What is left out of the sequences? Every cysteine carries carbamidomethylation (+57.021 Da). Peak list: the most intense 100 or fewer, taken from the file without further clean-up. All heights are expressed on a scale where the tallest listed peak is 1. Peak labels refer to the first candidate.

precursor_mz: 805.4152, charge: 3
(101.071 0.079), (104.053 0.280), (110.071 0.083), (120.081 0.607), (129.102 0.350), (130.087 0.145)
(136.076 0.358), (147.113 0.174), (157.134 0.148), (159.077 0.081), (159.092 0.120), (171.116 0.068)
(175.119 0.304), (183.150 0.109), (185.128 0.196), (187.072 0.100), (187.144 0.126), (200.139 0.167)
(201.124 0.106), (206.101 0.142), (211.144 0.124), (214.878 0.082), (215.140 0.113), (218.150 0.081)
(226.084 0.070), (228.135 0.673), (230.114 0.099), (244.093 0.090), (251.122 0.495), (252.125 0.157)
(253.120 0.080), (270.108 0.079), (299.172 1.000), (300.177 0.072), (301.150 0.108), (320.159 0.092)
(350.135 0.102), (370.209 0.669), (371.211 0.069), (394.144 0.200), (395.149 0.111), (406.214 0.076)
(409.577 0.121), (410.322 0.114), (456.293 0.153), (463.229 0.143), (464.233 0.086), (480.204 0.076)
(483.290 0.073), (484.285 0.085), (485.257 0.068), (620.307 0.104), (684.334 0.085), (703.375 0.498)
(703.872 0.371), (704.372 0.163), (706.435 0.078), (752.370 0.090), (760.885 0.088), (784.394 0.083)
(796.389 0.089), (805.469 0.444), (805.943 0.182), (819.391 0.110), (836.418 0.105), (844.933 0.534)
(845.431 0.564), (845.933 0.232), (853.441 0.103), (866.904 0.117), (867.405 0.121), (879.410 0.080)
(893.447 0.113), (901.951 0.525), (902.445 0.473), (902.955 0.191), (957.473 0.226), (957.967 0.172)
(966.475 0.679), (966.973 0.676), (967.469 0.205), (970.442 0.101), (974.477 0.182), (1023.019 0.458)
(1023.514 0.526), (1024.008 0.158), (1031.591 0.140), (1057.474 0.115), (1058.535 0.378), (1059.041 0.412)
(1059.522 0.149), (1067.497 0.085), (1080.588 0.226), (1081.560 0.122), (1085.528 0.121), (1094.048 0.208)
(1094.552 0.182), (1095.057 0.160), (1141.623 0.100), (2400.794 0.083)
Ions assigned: 175.119 [y1], 703.375 [y12²⁺], 760.885 [y13²⁺], 844.933 [y15²⁺], 901.951 [y16²⁺], 966.475 [y17²⁺], 1023.019 [y18²⁺], 1058.535 [y19²⁺], 1094.048 [y20²⁺], 228.135 [b2], 299.172 [b3], 370.209 [b4], 483.290 [b5], 752.370 [y13-NH3²⁺], 836.418 [y15-NH3²⁺], 893.447 [y16-NH3²⁺], 957.473 [y17-H2O²⁺], 200.139 [a2], 157.134 [internal-IA-CO], 159.077 [internal-SA], 185.128 [internal-IA], 187.072 [internal-AD], 201.124 [internal-IS], 226.084 [internal-EN-H2O], 244.093 [internal-EN], 101.071 [imm. Q], 136.076 [imm. Y], 300.177 [b3+i], 371.211 [b4+i], 703.872 [y12²⁺+i], 704.372 [y12²⁺+2i], 845.431 [y15²⁺+i], 845.933 [y15²⁺+2i], 902.445 [y16²⁺+i], 902.955 [y16²⁺+2i], 957.967 [y17-H2O²⁺+i], 966.973 [y17²⁺+i], 967.469 [y17²⁺+2i], 1023.514 [y18²⁺+i], 1024.008 [y18²⁺+2i], 1059.041 [y19²⁺+i], 1094.552 [y20²⁺+i], 1095.057 [y20²⁺+2i]
Shortlist:
#1 [Carbamyl]-AIAAIENPADVCVISARPYGQR	leaning

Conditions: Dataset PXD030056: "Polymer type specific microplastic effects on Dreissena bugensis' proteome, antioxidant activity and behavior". The sample was prepared from Dreissena rostriformis bugensis. Conditions of this sample: material: digestive gland. Digestion enzyme: trypsin. The measurements were made on Q Exactive HF-X.